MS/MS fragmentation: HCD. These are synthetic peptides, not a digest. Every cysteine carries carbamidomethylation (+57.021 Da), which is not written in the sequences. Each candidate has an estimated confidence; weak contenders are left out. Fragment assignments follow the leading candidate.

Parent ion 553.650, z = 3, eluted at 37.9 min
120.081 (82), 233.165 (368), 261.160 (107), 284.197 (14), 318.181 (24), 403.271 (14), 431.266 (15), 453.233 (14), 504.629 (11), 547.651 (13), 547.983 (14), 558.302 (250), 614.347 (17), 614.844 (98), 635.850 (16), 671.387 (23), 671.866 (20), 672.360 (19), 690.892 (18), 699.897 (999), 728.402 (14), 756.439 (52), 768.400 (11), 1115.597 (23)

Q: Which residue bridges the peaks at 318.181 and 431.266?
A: The gap amounts to 113.085; the matching residue is leucine or isoleucine (L/I) at residue mass 113.084.

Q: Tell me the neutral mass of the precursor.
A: 1657.928 Da, found by subtracting 1.00728 from the m/z and multiplying the difference by 3.

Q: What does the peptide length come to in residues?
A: The peptide has 15 residues.

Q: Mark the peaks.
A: 768.400 y7, 453.233 y8^2 +H, 1115.597 y10 +PI, 558.302 y10^2, 614.844 y11^2 +I, 671.387 y12^2 +L, 699.897 y13^2 +G, 756.439 y14^2 +I, 504.629 y14^3, 261.160 b2 +FI, 318.181 b3 +G, 431.266 b4 +L, 690.892 y13-H2O^2, 233.165 a2, 403.271 a4, 547.651 precursor-H2O^3, 284.197 int(IGL), 120.081 imm. F, 547.983 precursor-H2O^3 13C

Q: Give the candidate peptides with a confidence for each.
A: FIGLIPIHSSRFSGK (firm)